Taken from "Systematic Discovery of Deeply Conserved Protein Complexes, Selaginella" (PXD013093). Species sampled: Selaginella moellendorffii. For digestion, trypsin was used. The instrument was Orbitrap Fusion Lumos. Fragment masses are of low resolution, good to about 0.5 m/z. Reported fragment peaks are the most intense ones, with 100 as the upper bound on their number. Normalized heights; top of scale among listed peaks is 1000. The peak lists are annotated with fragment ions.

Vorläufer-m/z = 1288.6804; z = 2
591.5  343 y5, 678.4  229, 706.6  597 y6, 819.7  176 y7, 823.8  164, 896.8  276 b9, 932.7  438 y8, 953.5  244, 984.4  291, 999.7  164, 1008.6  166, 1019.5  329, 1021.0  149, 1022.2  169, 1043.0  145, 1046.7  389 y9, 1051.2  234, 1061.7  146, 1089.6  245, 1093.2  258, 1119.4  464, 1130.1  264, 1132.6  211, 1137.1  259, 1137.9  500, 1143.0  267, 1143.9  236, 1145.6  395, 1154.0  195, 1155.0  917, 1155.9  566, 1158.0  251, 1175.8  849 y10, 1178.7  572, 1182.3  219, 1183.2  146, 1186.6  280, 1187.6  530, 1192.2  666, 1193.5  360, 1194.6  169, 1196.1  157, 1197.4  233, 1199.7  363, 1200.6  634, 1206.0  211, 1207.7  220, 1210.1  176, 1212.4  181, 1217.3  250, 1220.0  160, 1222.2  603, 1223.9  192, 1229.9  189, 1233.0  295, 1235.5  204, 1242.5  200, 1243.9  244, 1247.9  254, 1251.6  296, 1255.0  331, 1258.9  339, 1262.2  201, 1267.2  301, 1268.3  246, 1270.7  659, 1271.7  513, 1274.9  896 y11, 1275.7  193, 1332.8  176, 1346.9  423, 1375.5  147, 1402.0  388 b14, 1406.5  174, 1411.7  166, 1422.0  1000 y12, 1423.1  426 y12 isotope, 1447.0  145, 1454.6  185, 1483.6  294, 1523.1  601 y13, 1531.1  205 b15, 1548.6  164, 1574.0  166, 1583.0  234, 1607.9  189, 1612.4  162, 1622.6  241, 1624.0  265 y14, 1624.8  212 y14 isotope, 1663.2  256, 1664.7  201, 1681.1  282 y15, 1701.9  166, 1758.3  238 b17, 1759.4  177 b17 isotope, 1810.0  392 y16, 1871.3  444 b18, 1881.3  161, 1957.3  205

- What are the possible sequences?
  TLLLAALAEGTTFVENLLDSDDVR (prob. 0.99)

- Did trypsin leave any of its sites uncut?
  Missed cleavages: none.